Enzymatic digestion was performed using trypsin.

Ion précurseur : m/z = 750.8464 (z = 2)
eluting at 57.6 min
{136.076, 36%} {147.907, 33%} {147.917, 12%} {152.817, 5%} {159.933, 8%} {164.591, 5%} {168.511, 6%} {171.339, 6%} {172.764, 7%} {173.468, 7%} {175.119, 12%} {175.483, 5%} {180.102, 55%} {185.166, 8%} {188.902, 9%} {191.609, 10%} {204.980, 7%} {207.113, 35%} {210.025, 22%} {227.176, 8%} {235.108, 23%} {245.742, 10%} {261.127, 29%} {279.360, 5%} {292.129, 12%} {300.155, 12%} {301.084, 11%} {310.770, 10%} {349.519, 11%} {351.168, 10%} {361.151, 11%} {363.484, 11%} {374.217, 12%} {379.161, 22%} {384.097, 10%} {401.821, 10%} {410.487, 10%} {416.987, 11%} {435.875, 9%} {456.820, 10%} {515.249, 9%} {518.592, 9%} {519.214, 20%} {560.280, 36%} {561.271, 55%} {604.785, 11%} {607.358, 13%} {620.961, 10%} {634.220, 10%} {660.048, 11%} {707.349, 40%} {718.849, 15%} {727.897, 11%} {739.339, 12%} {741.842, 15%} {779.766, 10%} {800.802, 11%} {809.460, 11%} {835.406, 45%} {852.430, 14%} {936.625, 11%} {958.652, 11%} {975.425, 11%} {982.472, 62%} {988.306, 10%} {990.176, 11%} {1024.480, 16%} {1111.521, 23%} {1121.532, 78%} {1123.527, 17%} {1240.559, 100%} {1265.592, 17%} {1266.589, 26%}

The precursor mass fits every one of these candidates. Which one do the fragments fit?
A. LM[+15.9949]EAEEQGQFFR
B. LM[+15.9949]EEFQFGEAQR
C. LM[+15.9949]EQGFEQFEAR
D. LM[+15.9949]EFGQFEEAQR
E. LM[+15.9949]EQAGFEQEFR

Answer B: LM[+15.9949]EEFQFGEAQR.

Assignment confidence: firm
What each peak is: 175.12 (y1); 374.22 (y3); 560.28 (y5); 707.35 (y6); 835.41 (y7); 982.47 (y8); 1111.52 (y9); 1240.56 (y10); 261.13 (b2); 519.21 (b4); 718.85 (precursor-CH4SO++); 741.84 (precursor-H2O++)